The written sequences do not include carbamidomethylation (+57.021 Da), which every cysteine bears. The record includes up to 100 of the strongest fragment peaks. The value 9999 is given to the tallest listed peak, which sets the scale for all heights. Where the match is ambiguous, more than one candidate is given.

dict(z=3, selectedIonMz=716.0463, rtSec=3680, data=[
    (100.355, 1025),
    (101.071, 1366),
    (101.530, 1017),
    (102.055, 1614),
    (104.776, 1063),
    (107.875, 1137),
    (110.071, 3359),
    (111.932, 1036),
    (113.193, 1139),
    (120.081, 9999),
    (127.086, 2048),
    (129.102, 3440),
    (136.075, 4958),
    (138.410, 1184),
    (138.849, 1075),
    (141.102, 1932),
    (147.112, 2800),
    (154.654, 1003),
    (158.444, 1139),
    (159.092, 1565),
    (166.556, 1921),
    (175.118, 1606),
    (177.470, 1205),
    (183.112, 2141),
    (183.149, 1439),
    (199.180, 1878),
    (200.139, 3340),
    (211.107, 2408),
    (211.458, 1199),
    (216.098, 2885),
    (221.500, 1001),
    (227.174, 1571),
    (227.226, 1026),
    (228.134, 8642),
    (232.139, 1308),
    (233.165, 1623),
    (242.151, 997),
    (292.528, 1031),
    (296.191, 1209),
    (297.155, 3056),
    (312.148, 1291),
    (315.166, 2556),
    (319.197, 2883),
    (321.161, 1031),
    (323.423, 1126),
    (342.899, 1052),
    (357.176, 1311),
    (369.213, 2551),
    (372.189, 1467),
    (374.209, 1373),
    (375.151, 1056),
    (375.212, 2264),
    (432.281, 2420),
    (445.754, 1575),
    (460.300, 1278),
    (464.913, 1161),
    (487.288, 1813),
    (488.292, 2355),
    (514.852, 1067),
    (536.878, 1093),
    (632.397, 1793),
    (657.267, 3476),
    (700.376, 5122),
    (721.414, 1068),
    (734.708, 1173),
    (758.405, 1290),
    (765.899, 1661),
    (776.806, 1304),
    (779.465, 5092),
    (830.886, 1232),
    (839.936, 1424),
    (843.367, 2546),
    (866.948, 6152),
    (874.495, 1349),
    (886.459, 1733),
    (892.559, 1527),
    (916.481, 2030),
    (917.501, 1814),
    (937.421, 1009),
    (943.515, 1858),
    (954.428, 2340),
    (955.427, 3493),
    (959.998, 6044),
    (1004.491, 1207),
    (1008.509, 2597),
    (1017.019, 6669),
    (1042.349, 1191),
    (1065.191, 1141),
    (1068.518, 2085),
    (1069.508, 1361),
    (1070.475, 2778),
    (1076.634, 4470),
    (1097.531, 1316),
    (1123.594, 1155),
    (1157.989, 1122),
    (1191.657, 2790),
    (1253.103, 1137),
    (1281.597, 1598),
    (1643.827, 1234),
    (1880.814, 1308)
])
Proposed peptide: INSVAFDHADPSIFTVLTAK (secure)
PTMs: none
Chemical formula: C98H152N24O30
Monoisotopic mass: 2145.1106 Da
Mass error: +3.0 ppm
Explained intensity: 43%
Order not shown by the fragments: A5-D7, H8-A9, P11-I13, T15-V16, T18-A19
Matched peaks:
120.081 → imm. F
228.134 → b2
1017.019 → y19^2
866.948 → y16^2
959.998 → y18^2
700.376 → y13^2
779.465 → y7
1076.634 → y10
129.102 → y1-H2O
110.071 → imm. H
200.139 → a2
297.155 → b3-H2O
319.197 → y3
147.112 → y1
1191.657 → y11
1008.509 → y19-NH3^2
315.166 → b3
432.281 → y4
211.107 → b2-NH3
916.481 → y17^2
632.397 → y6
372.189 → int. NSVA
1643.827 → y15-H2O

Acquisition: Derived from Homo sapiens. Sample details: clinical group: histologically normal; time: adult; material: kidney; extract: SDS-PAGE gel protein fractionation; method: gel fractionation, LTQ Orbitrap Velos; fraction: 04. For these spectra the fragmentation method was HCD.